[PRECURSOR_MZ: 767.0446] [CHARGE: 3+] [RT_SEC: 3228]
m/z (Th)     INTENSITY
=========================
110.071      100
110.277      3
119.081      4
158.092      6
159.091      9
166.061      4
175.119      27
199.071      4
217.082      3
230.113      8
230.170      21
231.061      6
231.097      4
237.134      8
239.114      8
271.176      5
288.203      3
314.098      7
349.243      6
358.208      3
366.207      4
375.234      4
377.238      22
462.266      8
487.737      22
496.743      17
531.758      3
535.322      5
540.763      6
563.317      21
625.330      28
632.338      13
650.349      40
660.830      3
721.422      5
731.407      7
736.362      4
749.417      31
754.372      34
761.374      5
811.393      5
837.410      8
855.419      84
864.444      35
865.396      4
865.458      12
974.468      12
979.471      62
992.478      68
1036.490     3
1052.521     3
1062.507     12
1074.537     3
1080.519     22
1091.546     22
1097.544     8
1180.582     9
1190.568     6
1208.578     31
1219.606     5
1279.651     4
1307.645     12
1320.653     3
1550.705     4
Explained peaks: 110.07 = imm H | 855.42 = y7 | 992.48 = y8 | 979.47 = b6 | 650.35 = b3 | 864.44 = b5 | 754.37 = y6 | 1208.58 = b8 | 749.42 = b4 | 625.33 = y5 | 175.12 = y1 | 1091.55 = y9 | 377.24 = b1 | 487.74 = y8-H2O++ | 1080.52 = b7 | 230.17 = cleaved tag | 563.32 = b2 | 496.74 = y8++ | 632.34 = b3-H2O | 974.47 = y8-H2O | 1307.65 = b9 | 1062.51 = b7-H2O | 159.09 = imm W | 1180.58 = a8 | 239.11 = internal-HT | 462.27 = y4 | 237.13 = internal-VH | 230.11 = internal-TQ | 837.41 = y7-H2O | 731.41 = b4-H2O | 349.24 = a1 | 1190.57 = b8-H2O | 158.09 = y1-NH3 | 231.06 = internal-DD | 1219.61 = y10 | 721.42 = a4 | 761.37 = parent-NH3+++ | 271.18 = y2-NH3 | 535.32 = a2 | 375.23 = y3 | 1279.65 = a9 | 736.36 = y6-H2O | 199.07 = internal-DT-H2O | 1550.71 = y13 | 231.10 = internal-TE | 217.08 = internal-DT | 1052.52 = a7 | 660.83 = y11++ | 1320.65 = y11 | 288.20 = y2 | 358.21 = y3-NH3
Ranked matches:
1. (+229.16)-FWSVDDTQVHTEYSSLR 0.99
Formula: C100[13C]4H152N25[15N]O33; Calculated monoisotopic mass: 2298.1120 Da; Precursor mass error: +0.0 ppm; Intensity explained: 93%; Cleavages seen: 16 of 16; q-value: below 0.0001; Protein: 4-hydroxyphenylpyruvate dioxygenase (Hpd, P49429); Protein positions: 209-225; Measured neutral mass: 2298.112 Da

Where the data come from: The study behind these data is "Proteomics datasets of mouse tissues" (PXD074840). Material from Mus musculus was analysed. Sample conditions: strain: C57BL/6N; sex: male and female mixed in TMT set. Protein cleavage by trypsin. These are HCD spectra acquired on Orbitrap Exploris 240.